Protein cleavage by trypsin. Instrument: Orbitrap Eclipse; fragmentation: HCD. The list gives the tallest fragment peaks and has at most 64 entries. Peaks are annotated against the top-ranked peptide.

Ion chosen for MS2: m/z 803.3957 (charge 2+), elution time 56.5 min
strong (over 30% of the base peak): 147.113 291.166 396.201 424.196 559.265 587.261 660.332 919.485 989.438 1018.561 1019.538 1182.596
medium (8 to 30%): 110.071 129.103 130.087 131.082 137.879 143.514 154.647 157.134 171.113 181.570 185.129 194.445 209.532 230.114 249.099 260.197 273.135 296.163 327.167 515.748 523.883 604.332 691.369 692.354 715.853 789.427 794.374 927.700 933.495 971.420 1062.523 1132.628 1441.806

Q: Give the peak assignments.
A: y1+ +K (147.113); y2+ +I (260.197); y9+ (1019.538); y10+ +Y (1182.596); y11++ +H (660.332); b4+ (424.196); b5+ +Y (587.261); b9+ (989.438); y1-H2O+ (129.103); y1-NH3+ (130.087); y12-NH3++ (715.853); b9-H2O+ (971.420); a2+ (131.082); a4+ (396.201); a5+ (559.265); AL-CO internal (157.134); AL internal (185.129); immonium H (110.071)

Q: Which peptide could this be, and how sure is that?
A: SAQHYTETALDEIK, very high

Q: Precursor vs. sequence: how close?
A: The theoretical m/z is 803.3914, which gives an error of +5.4 ppm.

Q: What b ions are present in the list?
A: b4, b5 and b9.

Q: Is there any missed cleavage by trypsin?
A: The peptide contains none.

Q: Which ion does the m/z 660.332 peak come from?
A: Peak at m/z 660.332, assigned y11++: the last 11 residues (HYTETALDEIK), charge 2+.